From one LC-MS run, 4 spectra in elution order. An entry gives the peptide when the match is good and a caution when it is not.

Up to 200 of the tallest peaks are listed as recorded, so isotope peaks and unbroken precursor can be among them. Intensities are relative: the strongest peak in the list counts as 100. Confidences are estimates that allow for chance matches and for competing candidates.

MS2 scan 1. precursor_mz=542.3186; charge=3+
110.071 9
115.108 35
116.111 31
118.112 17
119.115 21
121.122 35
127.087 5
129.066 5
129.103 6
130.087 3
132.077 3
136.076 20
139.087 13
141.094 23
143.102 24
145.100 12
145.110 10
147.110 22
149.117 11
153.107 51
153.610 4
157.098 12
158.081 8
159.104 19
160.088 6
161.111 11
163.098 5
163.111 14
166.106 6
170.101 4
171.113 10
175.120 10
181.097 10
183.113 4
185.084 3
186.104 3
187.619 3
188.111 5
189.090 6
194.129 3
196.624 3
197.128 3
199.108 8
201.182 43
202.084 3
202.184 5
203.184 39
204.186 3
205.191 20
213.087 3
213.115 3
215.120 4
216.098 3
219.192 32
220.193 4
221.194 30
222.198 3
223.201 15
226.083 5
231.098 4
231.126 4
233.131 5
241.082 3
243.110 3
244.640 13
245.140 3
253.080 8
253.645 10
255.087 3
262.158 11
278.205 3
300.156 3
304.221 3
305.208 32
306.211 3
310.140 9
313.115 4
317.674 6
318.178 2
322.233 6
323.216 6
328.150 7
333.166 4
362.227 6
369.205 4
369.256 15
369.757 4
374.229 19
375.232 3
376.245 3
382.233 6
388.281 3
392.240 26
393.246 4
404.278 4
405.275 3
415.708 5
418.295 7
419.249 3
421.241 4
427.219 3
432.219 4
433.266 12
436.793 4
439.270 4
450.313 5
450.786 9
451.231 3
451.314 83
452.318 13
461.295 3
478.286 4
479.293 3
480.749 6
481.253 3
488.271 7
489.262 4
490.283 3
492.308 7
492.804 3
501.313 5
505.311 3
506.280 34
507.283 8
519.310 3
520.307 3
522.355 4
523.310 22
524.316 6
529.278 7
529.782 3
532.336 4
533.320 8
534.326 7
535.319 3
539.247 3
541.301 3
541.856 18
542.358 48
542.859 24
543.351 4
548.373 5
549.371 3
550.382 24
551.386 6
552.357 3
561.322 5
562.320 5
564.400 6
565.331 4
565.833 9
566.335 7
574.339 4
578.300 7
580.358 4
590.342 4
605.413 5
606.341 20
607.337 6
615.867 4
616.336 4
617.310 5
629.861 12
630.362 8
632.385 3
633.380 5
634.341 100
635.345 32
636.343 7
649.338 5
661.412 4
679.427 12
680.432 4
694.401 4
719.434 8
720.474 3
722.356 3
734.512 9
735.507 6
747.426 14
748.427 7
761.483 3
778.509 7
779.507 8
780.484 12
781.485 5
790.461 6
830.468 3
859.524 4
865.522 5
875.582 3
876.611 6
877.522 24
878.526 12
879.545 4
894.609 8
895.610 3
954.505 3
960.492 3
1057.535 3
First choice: (+304.21)-SNQIPTEVK(+304.21) at M+1
Confidence in the match: 99%
Fragment matches:
451.314	y1
550.382	y2
679.427	y3
877.522	y5
439.270	y5^2
392.240	b1
506.280	b2
634.341	b3
747.426	b4
661.412	y3-H2O
859.524	y5-H2O
488.271	b2-H2O
489.262	b2-NH3
616.336	b3-H2O
617.310	b3-NH3
1057.535	b7-NH3
478.286	a2
606.341	a3
719.434	a4
310.140	int PTE-H2O
328.150	int PTE
305.208	cleaved tag
115.108	reporter ion
116.111	reporter ion
118.112	reporter ion
119.115	reporter ion
121.122	reporter ion
306.211	cleaved tag+i
393.246	b1+i
452.318	y1+i
507.283	b2+i
551.386	y2+i
635.345	b3+i
636.343	b3+2i
680.432	y3+i
748.427	b4+i
878.526	y5+i

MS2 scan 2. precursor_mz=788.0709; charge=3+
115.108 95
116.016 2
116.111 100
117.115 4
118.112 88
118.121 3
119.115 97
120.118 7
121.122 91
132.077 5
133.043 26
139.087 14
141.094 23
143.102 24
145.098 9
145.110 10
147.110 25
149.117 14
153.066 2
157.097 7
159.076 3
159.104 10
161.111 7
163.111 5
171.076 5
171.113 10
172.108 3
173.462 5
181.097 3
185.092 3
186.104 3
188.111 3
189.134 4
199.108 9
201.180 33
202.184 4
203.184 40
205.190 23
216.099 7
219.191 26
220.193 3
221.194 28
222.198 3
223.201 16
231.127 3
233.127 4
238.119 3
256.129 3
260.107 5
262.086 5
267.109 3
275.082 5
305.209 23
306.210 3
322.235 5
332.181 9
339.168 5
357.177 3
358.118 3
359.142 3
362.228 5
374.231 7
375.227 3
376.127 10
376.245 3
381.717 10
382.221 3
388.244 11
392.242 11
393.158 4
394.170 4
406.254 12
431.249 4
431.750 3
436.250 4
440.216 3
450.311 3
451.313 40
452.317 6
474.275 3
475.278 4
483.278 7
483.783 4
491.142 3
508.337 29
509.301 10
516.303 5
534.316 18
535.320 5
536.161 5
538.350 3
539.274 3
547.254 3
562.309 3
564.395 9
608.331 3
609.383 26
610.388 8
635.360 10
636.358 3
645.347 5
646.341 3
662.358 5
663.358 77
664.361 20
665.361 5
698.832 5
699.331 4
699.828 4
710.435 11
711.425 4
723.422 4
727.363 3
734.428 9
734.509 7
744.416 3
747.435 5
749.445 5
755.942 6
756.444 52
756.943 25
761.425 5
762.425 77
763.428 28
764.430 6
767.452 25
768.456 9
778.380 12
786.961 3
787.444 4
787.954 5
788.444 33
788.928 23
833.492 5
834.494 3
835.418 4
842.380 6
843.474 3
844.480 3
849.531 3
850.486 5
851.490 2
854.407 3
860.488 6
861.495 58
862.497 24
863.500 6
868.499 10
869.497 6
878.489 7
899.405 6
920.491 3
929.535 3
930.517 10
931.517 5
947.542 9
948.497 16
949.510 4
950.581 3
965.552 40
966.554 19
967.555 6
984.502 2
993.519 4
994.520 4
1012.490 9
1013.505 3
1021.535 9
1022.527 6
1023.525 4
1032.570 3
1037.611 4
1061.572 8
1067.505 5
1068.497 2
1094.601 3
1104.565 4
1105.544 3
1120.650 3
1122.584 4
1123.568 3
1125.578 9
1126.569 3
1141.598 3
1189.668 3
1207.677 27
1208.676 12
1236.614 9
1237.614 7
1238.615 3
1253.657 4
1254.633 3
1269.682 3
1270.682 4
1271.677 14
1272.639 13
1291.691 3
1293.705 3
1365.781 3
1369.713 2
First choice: (+304.21)-TQEVVC(+57.02)TNC(+57.02)PTGTTGK(+304.21) at M+1
Confidence in the match: 99%
Fragment matches:
451.313	y1
508.337	y2
609.383	y3
710.435	y4
767.452	y5
868.499	y6
965.552	y7
483.278	y7^2
1125.578	y8
406.254	b1
534.316	b2
663.358	b3
762.425	b4
861.495	b5
1236.614	b8
749.445	y5-H2O
375.227	y5-H2O^2
850.486	y6-H2O
947.542	y7-H2O
474.275	y7-H2O^2
516.303	b2-H2O
645.347	b3-H2O
744.416	b4-H2O
1104.565	b7-H2O
1105.544	b7-NH3
635.360	a3
734.428	a4
238.119	int PTG-H2O
256.129	int PTG
357.177	int QEV
358.118	int C(+57.02)TN-H2O
376.127	int C(+57.02)TN
133.043	immonium C(cam)
305.209	cleaved tag
115.108	reporter ion
116.111	reporter ion
117.115	reporter ion
118.112	reporter ion
118.121	reporter ion
119.115	reporter ion
120.118	reporter ion
121.122	reporter ion
306.210	cleaved tag+i
452.317	y1+i
483.783	y7^2+i
535.320	b2+i
610.388	y3+i
636.358	a3+i
664.361	b3+i
665.361	b3+2i
763.428	b4+i
764.430	b4+2i
768.456	y5+i
851.490	y6-H2O+i
862.497	b5+i
863.500	b5+2i
869.497	y6+i
966.554	y7+i
967.555	y7+2i
1237.614	b8+i
1238.615	b8+2i

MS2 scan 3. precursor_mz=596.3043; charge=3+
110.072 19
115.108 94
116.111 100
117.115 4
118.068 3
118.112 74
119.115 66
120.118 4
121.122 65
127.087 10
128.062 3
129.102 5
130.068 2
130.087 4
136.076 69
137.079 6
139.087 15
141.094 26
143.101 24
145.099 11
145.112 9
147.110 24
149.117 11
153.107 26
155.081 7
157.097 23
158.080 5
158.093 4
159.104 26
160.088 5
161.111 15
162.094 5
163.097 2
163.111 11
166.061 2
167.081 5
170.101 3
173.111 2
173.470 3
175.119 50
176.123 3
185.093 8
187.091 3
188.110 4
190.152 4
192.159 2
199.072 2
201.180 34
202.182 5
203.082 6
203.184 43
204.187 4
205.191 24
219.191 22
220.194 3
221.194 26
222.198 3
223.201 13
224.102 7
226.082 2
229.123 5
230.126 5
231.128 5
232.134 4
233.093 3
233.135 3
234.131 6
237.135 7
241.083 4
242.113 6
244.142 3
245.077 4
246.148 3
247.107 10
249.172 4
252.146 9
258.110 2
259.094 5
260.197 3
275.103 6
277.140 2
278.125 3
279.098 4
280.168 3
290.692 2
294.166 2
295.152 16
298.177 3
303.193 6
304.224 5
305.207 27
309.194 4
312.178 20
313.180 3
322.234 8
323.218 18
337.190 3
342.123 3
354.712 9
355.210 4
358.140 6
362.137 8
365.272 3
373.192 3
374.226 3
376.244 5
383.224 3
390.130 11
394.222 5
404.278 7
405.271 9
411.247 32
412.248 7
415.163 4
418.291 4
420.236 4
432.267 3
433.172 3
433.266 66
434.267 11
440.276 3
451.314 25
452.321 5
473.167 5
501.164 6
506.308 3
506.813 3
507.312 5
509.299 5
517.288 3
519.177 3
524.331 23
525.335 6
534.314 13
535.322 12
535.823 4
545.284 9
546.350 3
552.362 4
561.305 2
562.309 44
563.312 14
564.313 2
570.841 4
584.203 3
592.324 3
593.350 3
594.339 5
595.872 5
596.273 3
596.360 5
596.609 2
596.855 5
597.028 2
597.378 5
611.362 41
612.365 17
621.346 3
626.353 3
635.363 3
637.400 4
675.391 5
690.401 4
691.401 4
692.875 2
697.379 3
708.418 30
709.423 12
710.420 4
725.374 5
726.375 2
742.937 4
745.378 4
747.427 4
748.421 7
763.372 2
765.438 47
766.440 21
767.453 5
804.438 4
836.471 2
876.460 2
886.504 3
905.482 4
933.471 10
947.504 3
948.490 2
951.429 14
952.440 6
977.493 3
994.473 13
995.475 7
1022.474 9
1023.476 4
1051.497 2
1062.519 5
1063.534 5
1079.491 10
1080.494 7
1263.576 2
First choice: (+304.21)-QEYD(-18.01)EAGPSIVHR
Confidence in the match: 50%
Other contenders: (+304.21)-QEYDE(-18.01)AGPSIVHR (confidence 40%)
Localization is not certain.
Fragment matches (best match):
175.119	y1
312.178	y2
411.247	y3
524.331	y4
611.362	y5
708.418	y6
354.712	y6^2
765.438	y7
383.224	y7^2
836.471	y8
1062.519	y10
433.266	b1
562.309	b2
725.374	b3
951.429	b5
1022.474	b6
1079.491	b7
1263.576	b9
158.093	y1-NH3
294.166	y2-H2O
295.152	y2-NH3
394.222	y3-NH3
507.312	y4-NH3
593.350	y5-H2O
594.339	y5-NH3
690.401	y6-H2O
747.427	y7-H2O
748.421	y7-NH3
947.504	y9-H2O
948.490	y9-NH3
545.284	b2-NH3
405.271	a1
534.314	a2
697.379	a3
994.473	a6
1051.497	a7
127.087	int GP-CO
155.081	int GP
157.097	int PS-CO
167.081	int PS-H2O
185.093	int PS
224.102	int GPS-H2O
237.135	int VH
242.113	int GPS
258.110	int EAG
280.168	int PSI-H2O
298.177	int PSI
390.130	int EYD(-18.01)
110.072	immonium H
136.076	immonium Y
115.108	reporter ion
116.111	reporter ion
117.115	reporter ion
118.112	reporter ion
119.115	reporter ion
120.118	reporter ion
121.122	reporter ion
137.079	immonium Y+i
176.123	y1+i
313.180	y2+i
355.210	y6^2+i
412.248	y3+i
434.267	b1+i
525.335	y4+i
563.312	b2+i
564.313	b2+2i
612.365	y5+i
709.423	y6+i
710.420	y6+2i
726.375	b3+i
766.440	y7+i
952.440	b5+i
995.475	a6+i
1023.476	b6+i
1080.494	b7+i

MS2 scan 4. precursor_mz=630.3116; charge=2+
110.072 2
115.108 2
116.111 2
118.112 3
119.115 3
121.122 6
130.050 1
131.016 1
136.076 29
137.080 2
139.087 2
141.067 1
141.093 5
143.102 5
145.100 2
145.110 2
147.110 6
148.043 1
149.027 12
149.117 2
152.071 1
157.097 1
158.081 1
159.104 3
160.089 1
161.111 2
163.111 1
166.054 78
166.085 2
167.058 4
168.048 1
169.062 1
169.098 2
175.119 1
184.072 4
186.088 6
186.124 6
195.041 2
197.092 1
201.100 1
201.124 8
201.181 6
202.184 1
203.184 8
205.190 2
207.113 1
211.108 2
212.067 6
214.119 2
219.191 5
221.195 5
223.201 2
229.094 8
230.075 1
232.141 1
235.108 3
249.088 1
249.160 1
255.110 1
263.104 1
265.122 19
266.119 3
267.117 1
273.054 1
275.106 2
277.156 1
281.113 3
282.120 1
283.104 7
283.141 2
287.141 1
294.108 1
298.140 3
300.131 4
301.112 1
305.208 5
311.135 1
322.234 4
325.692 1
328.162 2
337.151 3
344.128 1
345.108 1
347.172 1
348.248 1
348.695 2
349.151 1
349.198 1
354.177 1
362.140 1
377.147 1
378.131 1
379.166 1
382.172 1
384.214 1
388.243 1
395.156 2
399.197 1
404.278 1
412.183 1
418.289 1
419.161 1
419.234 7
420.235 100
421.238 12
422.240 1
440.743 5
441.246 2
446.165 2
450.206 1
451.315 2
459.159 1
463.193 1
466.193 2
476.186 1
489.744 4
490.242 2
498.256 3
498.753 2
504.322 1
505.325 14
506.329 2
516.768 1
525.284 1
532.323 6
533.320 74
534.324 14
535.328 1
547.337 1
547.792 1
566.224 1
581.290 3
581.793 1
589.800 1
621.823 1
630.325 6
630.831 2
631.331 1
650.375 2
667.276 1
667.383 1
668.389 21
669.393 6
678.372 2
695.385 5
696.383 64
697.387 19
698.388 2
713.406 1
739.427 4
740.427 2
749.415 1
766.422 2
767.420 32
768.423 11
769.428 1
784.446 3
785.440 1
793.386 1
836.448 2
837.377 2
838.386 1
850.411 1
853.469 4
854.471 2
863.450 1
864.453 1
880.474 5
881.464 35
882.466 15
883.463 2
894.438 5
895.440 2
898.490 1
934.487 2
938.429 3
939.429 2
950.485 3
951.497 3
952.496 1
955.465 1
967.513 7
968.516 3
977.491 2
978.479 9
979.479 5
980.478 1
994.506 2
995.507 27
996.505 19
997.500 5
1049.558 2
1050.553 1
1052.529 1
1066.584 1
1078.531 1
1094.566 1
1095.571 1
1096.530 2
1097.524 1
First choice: (+304.21)-DLYANNVM(+15.99)
Confidence in the match: 99%
Fragment matches:
166.054	y1
265.122	y2
379.166	y3
420.235	b1
533.320	b2
696.383	b3
767.420	b4
881.464	b5
995.507	b6
1094.566	b7
148.043	y1-H2O
201.124	y2-CH4SO
362.140	y3-NH3
476.186	y4-NH3
678.372	b3-H2O
749.415	b4-H2O
863.450	b5-H2O
977.491	b6-H2O
978.479	b6-NH3
505.325	a2
668.389	a3
739.427	a4
853.469	a5
967.513	a6
1066.584	a7
186.088	int AN
186.124	int NV-CO
207.113	int YA-CO
214.119	int NV
229.094	int NN
235.108	int YA
249.160	int LY-CO
277.156	int LY
300.131	int ANN
328.162	int NNV
349.151	int YAN
399.197	int ANNV
463.193	int YANN
136.076	immonium Y
115.108	reporter ion
116.111	reporter ion
118.112	reporter ion
119.115	reporter ion
121.122	reporter ion
137.080	immonium Y+i
167.058	y1+i
421.238	b1+i
422.240	b1+2i
506.329	a2+i
534.324	b2+i
535.328	b2+2i
669.393	a3+i
697.387	b3+i
698.388	b3+2i
740.427	a4+i
768.423	b4+i
769.428	b4+2i
854.471	a5+i
864.453	b5-H2O+i
882.466	b5+i
883.463	b5+2i
968.516	a6+i
979.479	b6-NH3+i
980.478	b6-NH3+2i
996.505	b6+i
997.500	b6+2i
1095.571	b7+i

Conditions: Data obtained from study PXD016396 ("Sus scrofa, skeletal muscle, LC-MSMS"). The sample derives from Sus scrofa domesticus. Sample details: run type: fraction series; strain: Duroc x Landrace x Large White crossbred; material: longissimus dorsi skeletal muscle; multiplexed diets: control (1.31% lysine), lysine deficiency (0.83% lysine), lysine rescue, pooled reference; fraction: 10. Protein digestion was performed with trypsin. For these measurements the instrument was Orbitrap Fusion and fragmentation was done by HCD.